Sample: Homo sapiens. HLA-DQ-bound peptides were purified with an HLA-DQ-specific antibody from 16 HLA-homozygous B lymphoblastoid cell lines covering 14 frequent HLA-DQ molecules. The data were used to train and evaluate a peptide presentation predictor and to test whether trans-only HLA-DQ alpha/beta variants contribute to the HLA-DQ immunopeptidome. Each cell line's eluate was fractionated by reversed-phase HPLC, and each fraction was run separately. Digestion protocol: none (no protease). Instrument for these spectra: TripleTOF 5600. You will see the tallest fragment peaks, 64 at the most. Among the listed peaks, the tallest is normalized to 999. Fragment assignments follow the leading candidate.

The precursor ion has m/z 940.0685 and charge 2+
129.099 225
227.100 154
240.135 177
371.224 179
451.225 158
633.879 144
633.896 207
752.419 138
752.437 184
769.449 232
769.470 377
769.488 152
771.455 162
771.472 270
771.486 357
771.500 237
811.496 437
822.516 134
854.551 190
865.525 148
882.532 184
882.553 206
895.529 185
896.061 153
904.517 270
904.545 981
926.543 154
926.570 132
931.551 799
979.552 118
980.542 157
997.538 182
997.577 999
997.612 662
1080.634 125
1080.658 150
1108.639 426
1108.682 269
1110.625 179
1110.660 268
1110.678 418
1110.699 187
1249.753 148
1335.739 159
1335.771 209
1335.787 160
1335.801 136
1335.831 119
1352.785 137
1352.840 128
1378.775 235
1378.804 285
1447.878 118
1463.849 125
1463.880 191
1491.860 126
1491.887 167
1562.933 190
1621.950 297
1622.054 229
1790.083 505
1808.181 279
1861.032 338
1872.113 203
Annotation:
int(PE)	227.100
b2-H2O	240.135
b3	371.224
y11++	633.879
b6-NH3	752.437
b6	769.449
y7	771.486
y14++	811.496
a7	854.551
b7-NH3	865.525
b7	882.532
b15++	895.529
p-NH3++	931.551
y9-H2O	979.552
y9-NH3	980.542
y9	997.577
a9	1080.634
b9	1108.639
y10	1110.660
y11-NH3	1249.753
b11	1335.771
y12-NH3	1378.775
b12	1463.849
y13-NH3	1491.860
b13	1562.933
y14	1621.950
b15	1790.083
Assignment: KELIERIPELNKVARA
How sure: 99%
Next best: -
Mods: none; Mass error: +9.2 ppm; Explained intensity: 46%; Protein: Transferrin receptor protein 1 (TFRC, P02786); Taxon: Homo sapiens; Observed mass: 1878.122 Da; Stretches of unproven order: K1-E2, I4-E5, P8-E9, L10-N11, A14-R15